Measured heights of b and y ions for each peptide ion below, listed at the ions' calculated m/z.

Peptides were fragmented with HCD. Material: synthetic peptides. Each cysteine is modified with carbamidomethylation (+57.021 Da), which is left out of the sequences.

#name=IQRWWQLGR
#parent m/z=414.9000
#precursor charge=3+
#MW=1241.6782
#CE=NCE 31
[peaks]
565.30:100 "y8++"
501.28:32 "y7++"
345.22:26 "y3"
473.28:19 "y4"
232.14:12 "y2"
175.12:11 "y1"
845.44:9 "y6"
659.36:8 "y5"
398.25:6 "b3"
770.41:5 "b5"
584.33:4 "b4"
242.15:3 "b2"
898.47:3 "b6"

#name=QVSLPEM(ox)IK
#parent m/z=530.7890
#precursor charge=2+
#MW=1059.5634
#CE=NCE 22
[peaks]
633.33:100 "y5"
833.44:43 "y7"
228.13:20 "b2"
317.17:10 "y5++"
746.41:5 "y6"
373.71:4 "y6++"
315.17:3 "b3"
147.11:2 "y1"
417.23:2 "y7++"
428.25:2 "b4"
536.27:2 "y4"
407.23:1 "y3"
932.51:1 "y8"

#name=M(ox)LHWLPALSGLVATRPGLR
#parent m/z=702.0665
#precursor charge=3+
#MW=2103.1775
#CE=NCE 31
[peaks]
704.43:100 "y14++"
854.01:61 "y16++"
760.97:52 "y15++"
398.19:18 "b3"
922.54:14 "y17++"
584.26:10 "b4"
697.35:10 "b5"
175.12:6 "y1"
261.13:5 "b2"
442.28:5 "y4"
655.90:2 "y13++"
865.44:2 "b7"
620.38:1 "y12++"
831.96:1 "b15++"
979.08:1 "y18++"

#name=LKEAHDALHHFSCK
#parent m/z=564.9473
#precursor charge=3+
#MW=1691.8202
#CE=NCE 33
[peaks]
726.33:100 "y12++"
626.29:40 "y10++"
678.30:39 "y5"
541.24:38 "y4"
661.81:38 "y11++"
339.66:29 "y5++"
790.38:28 "y13++"
394.18:25 "y3"
815.36:19 "y6"
242.19:18 "b2"
408.18:17 "y6++"
1114.51:17 "y9"
307.14:16 "y2"
371.23:13 "b3"
999.48:12 "y8"
1015.53:12 "b9"
500.25:11 "y8++"
147.11:10 "y1"
557.76:10 "y9++"
765.39:9 "b7"
878.47:9 "b8"
579.32:8 "b5"
508.27:7 "b9++"
694.35:7 "b6"
928.45:7 "y7"
576.80:6 "b10++"
383.20:4 "b7++"
650.33:4 "b11++"
442.27:3 "b4"
693.85:3 "b12++"
347.68:2 "b6++"
464.73:2 "y7++"
773.86:2 "b13++"
1251.57:2 "y10"
439.74:1 "b8++"
1322.61:1 "y11"

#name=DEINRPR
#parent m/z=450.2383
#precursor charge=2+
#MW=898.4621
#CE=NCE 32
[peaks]
392.72:100 "y6++"
328.20:40 "y5++"
245.08:32 "b2"
272.17:25 "y2"
175.12:15 "y1"
542.32:9 "y4"
628.30:9 "b5"
655.40:6 "y5"
271.66:5 "y4++"
725.36:4 "b6"
358.16:3 "b3"
428.27:2 "y3"

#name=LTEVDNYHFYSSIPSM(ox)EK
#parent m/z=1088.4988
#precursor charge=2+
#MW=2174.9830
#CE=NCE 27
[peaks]
607.28:100 "y5"
1057.49:58 "y9"
1569.72:26 "b13"
972.44:17 "b8"
1119.51:17 "b9"
1204.56:16 "y10"
1341.61:16 "y11"
1282.57:12 "b10"
894.42:10 "y8"
809.86:8 "y13++"
344.18:7 "b3"
807.39:7 "y7"
835.38:6 "b7"
867.38:6 "y14++"
1369.61:6 "b11"
720.36:5 "y6"
916.91:5 "y15++"
981.43:5 "y16++"
1031.96:5 "y17++"
276.16:4 "y2"
558.28:4 "b5"
1456.64:4 "b12"
1504.68:4 "y12"
215.14:3 "b2"
423.19:3 "y3"
510.22:3 "y4"
672.32:3 "b6"
1618.72:3 "y13"
1753.81:2 "b15"

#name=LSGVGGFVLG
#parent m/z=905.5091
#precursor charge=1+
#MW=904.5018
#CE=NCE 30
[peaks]
618.32:100 "b7"
717.39:87 "b8"
471.26:28 "b6"
357.21:26 "b4"
830.48:20 "b9"
189.12:19 "y2"
258.14:19 "b3"
201.12:15 "b2"
288.19:11 "y3"
414.23:11 "b5"
705.39:7 "y8"

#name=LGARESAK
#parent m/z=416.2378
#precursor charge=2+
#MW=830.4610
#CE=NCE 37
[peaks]
718.38:100 "y7"
147.11:51 "y1"
614.33:30 "b6"
685.36:23 "b7"
661.36:15 "y6"
171.11:11 "b2"
398.25:11 "b4"
218.15:9 "y2"
359.70:8 "y7++"
305.18:7 "y3"
527.29:7 "b5"
434.22:4 "y4"
242.15:3 "b3"

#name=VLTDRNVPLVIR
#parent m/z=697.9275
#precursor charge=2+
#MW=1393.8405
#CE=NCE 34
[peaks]
175.12:100 "y1"
483.81:65 "y8++"
597.41:35 "y5"
213.16:20 "b2"
810.52:17 "y7"
798.45:13 "b7"
1008.58:13 "b9"
288.20:12 "y2"
1107.65:12 "b10"
696.48:11 "y6"
1220.74:10 "b11"
699.38:9 "b6"
448.25:7 "b8++"
585.34:7 "b5"
399.73:5 "b7++"
504.80:5 "b9++"
541.33:5 "y9++"
387.27:4 "y3"
314.21:3 "b3"
554.33:3 "b10++"
591.85:3 "y10++"

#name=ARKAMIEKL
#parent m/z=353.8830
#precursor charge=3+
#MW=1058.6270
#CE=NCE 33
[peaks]
558.32:100 "b5"
260.20:69 "y2"
356.24:61 "b3"
427.28:57 "b4"
132.10:50 "y1"
800.44:49 "b7"
228.15:36 "b2"
389.24:33 "y3"
671.40:32 "b6"
214.14:29 "b4++"
502.32:15 "y4"
400.73:10 "b7++"
336.20:7 "b6++"
279.66:4 "b5++"

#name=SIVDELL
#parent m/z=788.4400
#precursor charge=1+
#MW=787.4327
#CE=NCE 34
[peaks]
201.12:100 "b2"
544.26:72 "b5"
415.22:44 "b4"
245.19:31 "y2"
300.19:31 "b3"
132.10:27 "y1"
657.35:18 "b6"